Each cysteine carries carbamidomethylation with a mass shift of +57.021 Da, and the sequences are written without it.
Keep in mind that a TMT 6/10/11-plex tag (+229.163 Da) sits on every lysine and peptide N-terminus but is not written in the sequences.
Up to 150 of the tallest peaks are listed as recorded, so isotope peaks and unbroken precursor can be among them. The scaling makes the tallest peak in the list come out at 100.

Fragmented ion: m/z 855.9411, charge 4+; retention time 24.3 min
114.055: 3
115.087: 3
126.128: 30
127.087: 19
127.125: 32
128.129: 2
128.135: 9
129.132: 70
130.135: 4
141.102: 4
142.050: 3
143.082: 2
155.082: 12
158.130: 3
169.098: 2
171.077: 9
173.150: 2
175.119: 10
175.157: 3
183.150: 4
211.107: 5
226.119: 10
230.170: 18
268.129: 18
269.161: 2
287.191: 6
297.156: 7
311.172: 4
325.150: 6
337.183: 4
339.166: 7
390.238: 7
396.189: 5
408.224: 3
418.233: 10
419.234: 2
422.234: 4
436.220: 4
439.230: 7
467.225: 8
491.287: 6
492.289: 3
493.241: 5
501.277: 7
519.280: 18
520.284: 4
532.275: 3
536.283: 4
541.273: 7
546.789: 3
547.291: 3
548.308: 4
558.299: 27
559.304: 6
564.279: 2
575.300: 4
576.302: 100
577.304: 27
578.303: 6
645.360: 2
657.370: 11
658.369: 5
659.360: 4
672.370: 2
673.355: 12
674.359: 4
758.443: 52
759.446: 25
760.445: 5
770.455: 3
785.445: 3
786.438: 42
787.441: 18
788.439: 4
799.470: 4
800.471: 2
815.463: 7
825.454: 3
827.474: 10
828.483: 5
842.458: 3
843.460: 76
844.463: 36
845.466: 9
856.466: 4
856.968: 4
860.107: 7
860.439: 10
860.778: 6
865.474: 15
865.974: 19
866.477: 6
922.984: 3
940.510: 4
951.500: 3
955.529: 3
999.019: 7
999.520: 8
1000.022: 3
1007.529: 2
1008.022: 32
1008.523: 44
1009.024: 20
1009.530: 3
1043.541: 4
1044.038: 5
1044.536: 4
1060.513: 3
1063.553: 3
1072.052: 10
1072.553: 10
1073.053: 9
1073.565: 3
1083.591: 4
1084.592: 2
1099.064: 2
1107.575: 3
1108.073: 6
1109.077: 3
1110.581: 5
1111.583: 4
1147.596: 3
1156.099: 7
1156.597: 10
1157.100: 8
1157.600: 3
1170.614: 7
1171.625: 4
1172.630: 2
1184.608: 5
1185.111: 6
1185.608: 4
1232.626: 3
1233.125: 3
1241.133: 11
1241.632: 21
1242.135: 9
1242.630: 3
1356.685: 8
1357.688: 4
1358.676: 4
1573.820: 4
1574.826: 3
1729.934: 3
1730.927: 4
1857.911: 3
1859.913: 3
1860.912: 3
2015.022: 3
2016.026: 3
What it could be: no confident match
Precursor neutral mass: 3419.735 Da

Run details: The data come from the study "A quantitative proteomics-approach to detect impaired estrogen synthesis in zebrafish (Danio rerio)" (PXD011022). The biological material was derived from Danio rerio. Sample conditions: material: testis; time: 21 days exposure. Enzyme: trypsin. The spectra were recorded on Q Exactive.